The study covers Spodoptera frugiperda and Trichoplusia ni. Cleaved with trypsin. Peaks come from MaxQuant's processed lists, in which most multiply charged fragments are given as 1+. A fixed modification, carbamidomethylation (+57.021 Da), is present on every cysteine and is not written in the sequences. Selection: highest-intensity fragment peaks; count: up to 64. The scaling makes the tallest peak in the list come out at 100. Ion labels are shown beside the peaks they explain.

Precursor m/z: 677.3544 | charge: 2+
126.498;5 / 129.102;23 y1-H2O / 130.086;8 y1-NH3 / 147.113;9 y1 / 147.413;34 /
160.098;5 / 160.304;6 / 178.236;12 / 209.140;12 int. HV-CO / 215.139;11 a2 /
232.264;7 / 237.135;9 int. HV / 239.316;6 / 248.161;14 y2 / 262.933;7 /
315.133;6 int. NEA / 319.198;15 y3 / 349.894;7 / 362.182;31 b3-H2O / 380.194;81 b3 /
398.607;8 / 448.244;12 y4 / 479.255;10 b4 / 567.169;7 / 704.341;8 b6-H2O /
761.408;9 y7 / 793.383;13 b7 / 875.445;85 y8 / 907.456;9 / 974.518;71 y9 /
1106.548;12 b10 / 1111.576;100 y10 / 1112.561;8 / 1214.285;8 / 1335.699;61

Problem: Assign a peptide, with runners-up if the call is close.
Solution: ELHVNEAIEATK (confidence 99%)